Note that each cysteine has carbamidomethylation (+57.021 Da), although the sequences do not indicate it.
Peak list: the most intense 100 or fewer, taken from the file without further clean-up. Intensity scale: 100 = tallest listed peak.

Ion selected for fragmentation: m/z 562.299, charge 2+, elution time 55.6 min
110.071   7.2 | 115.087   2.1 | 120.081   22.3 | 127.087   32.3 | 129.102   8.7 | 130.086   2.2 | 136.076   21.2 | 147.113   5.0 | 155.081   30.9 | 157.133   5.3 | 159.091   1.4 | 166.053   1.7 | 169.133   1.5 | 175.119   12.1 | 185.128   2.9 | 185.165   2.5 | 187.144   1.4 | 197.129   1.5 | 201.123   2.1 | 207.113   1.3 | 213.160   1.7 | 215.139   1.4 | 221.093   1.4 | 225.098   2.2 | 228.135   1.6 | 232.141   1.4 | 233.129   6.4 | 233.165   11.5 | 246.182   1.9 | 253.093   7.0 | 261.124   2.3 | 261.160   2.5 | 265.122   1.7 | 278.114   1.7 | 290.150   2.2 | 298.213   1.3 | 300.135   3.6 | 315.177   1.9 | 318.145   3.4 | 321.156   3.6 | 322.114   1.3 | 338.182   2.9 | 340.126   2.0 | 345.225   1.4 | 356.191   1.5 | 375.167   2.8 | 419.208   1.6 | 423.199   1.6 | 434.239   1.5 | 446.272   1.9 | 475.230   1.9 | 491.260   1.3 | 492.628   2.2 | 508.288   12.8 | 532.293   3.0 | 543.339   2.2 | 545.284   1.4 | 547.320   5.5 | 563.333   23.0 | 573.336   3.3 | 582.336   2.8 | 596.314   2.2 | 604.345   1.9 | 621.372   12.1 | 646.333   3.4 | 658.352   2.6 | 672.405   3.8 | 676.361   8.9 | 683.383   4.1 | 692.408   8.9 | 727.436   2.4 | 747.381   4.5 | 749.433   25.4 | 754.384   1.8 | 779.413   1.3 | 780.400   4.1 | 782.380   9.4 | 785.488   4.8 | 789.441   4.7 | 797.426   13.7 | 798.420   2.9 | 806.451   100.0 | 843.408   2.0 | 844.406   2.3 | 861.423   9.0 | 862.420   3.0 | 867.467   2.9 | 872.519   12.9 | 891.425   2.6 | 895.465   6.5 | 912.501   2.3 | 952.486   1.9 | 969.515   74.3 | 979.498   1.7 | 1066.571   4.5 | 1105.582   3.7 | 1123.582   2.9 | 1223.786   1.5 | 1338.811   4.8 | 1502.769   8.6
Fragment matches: 127.09 -> a2, 136.08 -> imm(Y), 155.08 -> b2, 157.13 -> internal AL-CO, 175.12 -> y1, 185.13 -> internal AL, 221.09 -> internal YG, 233.13 -> internal PY-CO, 261.12 -> internal PY, 278.11 -> internal YGG, 290.15 -> a3, 300.14 -> b3-H2O, 318.15 -> b3, 321.16 -> y2-NH3, 338.18 -> y2, 375.17 -> b4, 434.24 -> y3-NH3, 491.26 -> y4-NH3, 508.29 -> y4, 604.35 -> y5-NH3, 621.37 -> y5, 692.41 -> y6, 749.43 -> y7, 806.45 -> y8, 952.49 -> y9-NH3, 969.52 -> y9, 1066.57 -> y10, 1123.58 -> precursor
ID: GPYGGALGIYR, probability 0.99
Mods: none | Theoretical neutral mass: 1122.5822 Da | Explained intensity: 57% | Backbone bonds with an ion: 9 of 10 | Residues the ladder does not order: G8-I9
Likely also present: FLNTNIM(+15.99)PR (2+), giving 261.16 -> b2, 419.21 -> y3, 532.29 -> y4, 646.33 -> y5, 747.38 -> y6, 861.42 -> y7

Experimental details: Protein digestion was performed with trypsin. MS instrument: Orbitrap Exploris 480.